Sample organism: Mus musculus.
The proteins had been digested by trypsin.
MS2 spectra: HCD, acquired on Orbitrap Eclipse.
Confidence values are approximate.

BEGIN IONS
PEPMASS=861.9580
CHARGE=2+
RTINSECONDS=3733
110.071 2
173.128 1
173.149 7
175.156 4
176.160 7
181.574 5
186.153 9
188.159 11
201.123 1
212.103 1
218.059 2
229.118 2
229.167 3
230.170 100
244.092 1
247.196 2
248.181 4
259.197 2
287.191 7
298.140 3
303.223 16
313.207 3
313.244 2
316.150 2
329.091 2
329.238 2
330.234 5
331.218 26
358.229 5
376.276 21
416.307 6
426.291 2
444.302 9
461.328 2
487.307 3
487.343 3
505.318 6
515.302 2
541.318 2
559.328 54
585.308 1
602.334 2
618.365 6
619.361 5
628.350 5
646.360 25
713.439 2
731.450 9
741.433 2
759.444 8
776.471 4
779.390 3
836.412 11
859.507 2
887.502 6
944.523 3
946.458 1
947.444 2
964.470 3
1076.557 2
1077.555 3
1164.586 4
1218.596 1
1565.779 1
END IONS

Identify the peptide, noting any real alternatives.
[+229.1629]-TLDSLQGC[+57.0215]NEK[+229.1629]
Confidence: 99%

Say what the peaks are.
376.276 [y1 +K[+229.1629]], 505.318 [y2 +E], 619.361 [y3 +N], 779.390 [y4 +C[+57.0215]], 836.412 [y5 +G], 964.470 [y6 +Q], 1077.555 [y7 +L], 1164.586 [y8 +S], 331.218 [b1 +[+229.1629]-T], 444.302 [b2 +L], 559.328 [b3 +D], 646.360 [b4 +S], 759.444 [b5 +L], 887.502 [b6 +Q], 944.523 [b7 +G], 1218.596 [b9 +C[+57.0215]N], 487.307 [y2-H2O], 602.334 [y3-NH3], 946.458 [y6-H2O], 947.444 [y6-NH3], 426.291 [b2-H2O], 541.318 [b3-H2O], 628.350 [b4-H2O], 741.433 [b5-H2O], 303.223 [a1], 416.307 [a2], 618.365 [a4], 731.450 [a5], 859.507 [a6], 173.128 [internal SL-CO], 201.123 [internal SL], 218.059 [internal GC[+57.0215]], 229.118 [internal LD], 244.092 [internal NE], 298.140 [internal LDS-H2O], 316.150 [internal LDS], 230.170 [tag ion]